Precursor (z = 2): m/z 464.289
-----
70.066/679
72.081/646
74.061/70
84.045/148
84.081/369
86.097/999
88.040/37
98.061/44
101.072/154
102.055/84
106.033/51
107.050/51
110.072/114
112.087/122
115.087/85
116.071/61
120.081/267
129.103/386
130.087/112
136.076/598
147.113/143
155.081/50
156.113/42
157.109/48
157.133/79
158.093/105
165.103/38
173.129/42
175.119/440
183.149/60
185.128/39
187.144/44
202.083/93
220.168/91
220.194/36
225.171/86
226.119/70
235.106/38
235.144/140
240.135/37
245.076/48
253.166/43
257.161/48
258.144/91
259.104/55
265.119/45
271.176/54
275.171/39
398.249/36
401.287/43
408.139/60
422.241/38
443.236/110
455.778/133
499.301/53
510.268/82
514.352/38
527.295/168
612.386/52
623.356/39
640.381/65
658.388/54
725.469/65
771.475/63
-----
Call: RLQEILR
Certainty: very high, 99%
Also possible: none found
Molecular formula: C40H74N14O11
Calculated mass: 926.5661 Da
Cleavages seen: 6 of 6
Neutral mass: 926.563 Da
Interpreted peaks: 84.045 = imm. E-18, 86.097 = imm. L/I, 101.072 = imm. Q, 102.055 = imm. E, 112.087 = imm. R-17, 157.109 = y(1)-18, 158.093 = y(1)-17, 175.119 = y(1), 253.166 = b(2)-17, 271.176 = y(2)-17, 398.249 = b(3), 401.287 = y(3), 455.778 = parent-17^2, 499.301 = a(4), 510.268 = b(4)-17, 527.295 = b(4), 612.386 = a(5), 623.356 = b(5)-17, 640.381 = b(5), 658.388 = y(5), 771.475 = y(6)

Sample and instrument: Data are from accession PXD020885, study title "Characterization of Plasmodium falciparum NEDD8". The sample material stems from Saccharomyces cerevisiae. Recorded for this sample: strain: BY4741; material: anti-HA immunoprecipitate of cell lysate; genotype: rub1 deletion expressing HA-tagged P. falciparum NEDD8; treatment: anti-HA immunoprecipitation; medium: YPD; extract: in-gel tryptic digest. The peptides come from proteins digested with trypsin. Tandem mass spectra were obtained on Q Exactive HF by means of HCD fragmentation.